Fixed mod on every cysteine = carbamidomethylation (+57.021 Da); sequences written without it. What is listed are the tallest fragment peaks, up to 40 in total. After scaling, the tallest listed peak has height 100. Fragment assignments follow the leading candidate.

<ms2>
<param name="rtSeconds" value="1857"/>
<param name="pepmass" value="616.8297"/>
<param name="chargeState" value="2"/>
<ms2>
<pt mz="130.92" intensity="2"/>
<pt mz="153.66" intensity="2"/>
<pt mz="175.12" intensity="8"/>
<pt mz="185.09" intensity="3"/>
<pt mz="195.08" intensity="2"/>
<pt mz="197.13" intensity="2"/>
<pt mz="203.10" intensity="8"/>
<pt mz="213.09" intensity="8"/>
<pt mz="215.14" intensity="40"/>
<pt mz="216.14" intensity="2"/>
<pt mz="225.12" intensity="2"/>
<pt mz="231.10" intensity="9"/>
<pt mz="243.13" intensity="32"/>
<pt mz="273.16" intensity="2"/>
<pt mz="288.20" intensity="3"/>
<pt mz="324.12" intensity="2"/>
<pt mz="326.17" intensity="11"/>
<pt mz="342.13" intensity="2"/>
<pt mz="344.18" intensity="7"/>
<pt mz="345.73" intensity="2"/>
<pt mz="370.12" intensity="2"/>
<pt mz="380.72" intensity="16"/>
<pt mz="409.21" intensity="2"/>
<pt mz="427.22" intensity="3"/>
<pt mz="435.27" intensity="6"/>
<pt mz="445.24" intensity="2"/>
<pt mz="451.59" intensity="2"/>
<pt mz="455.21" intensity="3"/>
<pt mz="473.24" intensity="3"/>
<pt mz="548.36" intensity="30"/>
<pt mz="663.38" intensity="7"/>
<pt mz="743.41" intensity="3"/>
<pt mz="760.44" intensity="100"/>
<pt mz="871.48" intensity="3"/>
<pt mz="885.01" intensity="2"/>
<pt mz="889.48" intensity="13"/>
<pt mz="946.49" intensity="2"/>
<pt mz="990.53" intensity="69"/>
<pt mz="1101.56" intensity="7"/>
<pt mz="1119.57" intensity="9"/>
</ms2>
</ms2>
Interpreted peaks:
y1	175.12
y2	288.20
y3	435.27
y4	548.36
y5	663.38
y6	760.44
y6++	380.72
y7	889.48
y7++	445.24
y8	990.53
y9	1119.57
b2	243.13
b3	344.18
y6-NH3	743.41
y7-H2O	871.48
y9-H2O	1101.56
b2-H2O	225.12
b3-H2O	326.17
b4-H2O	455.21
a2	215.14
PD-CO internal	185.09
ET-CO internal	203.10
PD internal	213.09
ET internal	231.10
EPD-H2O internal	324.12
EPD internal	342.13
Assignment: LETEPDLFIR [99%]
Elemental formula: C56H89N13O18 | Theoretical neutral mass: 1231.6449 Da | Precursor mass error: -0.0 ppm | Matched intensity: 93% | Backbone bonds with an ion: 9 of 9 | Termini: one end was not made by the enzyme | Order not fixed by the main ion series: none

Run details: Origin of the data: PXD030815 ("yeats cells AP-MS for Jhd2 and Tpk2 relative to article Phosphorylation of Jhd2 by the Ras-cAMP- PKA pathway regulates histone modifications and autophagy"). The sample material stems from Saccharomyces cerevisiae. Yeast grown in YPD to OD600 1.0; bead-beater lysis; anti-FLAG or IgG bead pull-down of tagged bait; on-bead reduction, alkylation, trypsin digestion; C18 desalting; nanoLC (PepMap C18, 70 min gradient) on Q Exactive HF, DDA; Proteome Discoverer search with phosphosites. The proteins underwent trypsin digestion. Fragmentation was carried out by HCD, with Q Exactive HF as the instrument.